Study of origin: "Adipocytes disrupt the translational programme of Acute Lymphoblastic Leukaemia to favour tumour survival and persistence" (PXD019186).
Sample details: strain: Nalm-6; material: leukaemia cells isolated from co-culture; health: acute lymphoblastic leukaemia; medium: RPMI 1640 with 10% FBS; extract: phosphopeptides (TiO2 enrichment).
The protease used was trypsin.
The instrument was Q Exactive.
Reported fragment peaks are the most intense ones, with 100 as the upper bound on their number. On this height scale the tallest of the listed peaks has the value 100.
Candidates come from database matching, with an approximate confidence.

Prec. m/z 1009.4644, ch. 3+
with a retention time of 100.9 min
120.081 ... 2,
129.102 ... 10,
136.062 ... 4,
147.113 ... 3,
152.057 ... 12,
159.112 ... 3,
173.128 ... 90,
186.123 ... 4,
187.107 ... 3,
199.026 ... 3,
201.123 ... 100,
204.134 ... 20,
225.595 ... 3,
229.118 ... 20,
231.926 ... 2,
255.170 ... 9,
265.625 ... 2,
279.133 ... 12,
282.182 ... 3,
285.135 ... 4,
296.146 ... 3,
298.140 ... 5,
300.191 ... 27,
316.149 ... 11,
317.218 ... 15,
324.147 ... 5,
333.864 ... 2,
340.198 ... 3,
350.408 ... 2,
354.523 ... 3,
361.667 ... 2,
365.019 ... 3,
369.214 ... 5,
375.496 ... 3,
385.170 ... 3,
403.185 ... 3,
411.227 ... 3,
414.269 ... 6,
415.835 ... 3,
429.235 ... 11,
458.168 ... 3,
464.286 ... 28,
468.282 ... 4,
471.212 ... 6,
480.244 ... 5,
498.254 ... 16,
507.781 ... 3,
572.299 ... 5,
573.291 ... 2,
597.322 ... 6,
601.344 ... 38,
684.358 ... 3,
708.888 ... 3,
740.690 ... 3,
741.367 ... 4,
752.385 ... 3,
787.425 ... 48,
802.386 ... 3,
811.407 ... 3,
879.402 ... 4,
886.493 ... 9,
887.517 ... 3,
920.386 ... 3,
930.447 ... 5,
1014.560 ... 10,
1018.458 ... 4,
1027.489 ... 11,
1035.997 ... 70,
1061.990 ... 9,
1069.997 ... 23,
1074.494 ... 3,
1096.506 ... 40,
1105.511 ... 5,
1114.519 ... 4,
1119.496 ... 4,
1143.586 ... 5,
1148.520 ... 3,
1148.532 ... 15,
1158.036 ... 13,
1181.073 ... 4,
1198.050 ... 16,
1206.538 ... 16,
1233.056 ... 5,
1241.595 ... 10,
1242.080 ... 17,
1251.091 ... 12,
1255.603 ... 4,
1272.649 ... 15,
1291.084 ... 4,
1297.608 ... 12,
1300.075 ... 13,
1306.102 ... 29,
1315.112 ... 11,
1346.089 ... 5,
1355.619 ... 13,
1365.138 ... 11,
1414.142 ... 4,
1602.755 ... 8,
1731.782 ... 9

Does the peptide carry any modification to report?
Yes. Mods: phosphorylation on S9.

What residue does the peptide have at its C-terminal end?
Lysine, K.

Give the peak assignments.
  147.113 y1+
  204.134 y2+
  317.218 y3+
  159.112 y3++
  464.286 y4+
  601.344 y5+
  787.425 y6+
  886.493 y7+
  1014.560 y8+
  507.781 y8++
  1143.586 y9+
  572.299 y9++
  1272.649 y10+
  1602.755 y13+
  1731.782 y14+
  930.447 y15++
  1035.997 y17++
  1119.496 y18++
  1206.538 y20++
  201.123 b2+
  300.191 b3+
  429.235 b4+
  129.102 y1-H2O+
  186.123 y2-H2O+
  187.107 y2-NH3+
  1255.603 y10-NH3+
  1027.489 y17-NH3++
  1315.112 y23-H3PO4++
  282.182 b3-H2O+
  411.227 b4-H2O+
  498.254 b5-H2O+
  597.322 b6-H2O+
  684.358 b7-H2O+
  1233.056 b22-H3PO4++
  173.128 a2+
  229.118 int VE
  285.135 int HF
  298.140 int VES-H2O
  316.149 int VES
  324.147 int WH
  340.198 int PNK
  403.185 int ESVS
  471.212 int WHF
  120.081 Imm-F

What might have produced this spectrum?
SLVESVSSS[Phospho]PNKESNEEEQVWHFLGK
Probability: 90%

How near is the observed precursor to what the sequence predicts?
Against the calculated m/z of 1009.4642, the error is +0.2 ppm.

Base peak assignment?
m/z 201.123 is assigned as b2+, that is, the first 2 residues (SL), charge 1+.